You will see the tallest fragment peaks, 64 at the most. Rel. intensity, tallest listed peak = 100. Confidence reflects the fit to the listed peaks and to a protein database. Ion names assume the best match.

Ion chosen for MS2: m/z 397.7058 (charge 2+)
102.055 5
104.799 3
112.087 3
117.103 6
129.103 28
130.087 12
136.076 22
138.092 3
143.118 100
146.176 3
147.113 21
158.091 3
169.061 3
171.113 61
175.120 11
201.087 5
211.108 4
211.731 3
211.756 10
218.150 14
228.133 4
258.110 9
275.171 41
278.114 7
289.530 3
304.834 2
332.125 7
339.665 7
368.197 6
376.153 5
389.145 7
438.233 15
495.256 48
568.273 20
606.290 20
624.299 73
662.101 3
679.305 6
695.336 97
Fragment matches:
147.113  y1
218.150  y2
275.171  y3
438.233  y4
495.256  y5
624.299  y6
695.336  y7
171.113  b2
129.103  y1-H2O
130.087  y1-NH3
211.108  y4-NH3++
606.290  y6-H2O
143.118  a2
201.087  internal AE
258.110  internal AEG
278.114  internal GYG
102.055  imm. E
136.076  imm. Y
Call: VAEGYGAK
ID confidence: almost certain
Other candidates: n/a
Elemental formula: C35H55N9O12
Error: +0.0 ppm
Matched intensity: 83%
Cleavages seen: 7 of 7
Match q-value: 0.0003
Protein: 3D-(3,5/4)-trihydroxycyclohexane-1,2-dione hydrolase (iolD, P42415)
Residues: 557-564
Taxon: Bacillus subtilis
Precursor neutral mass: 793.397 Da
Order taken from the database: none

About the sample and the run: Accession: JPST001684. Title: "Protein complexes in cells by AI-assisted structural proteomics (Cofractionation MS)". Source species: Bacillus subtilis subsp. subtilis str. 168. Sample conditions: strain: 168. Proteins were cut into peptides with trypsin. The spectra were recorded on Q Exactive.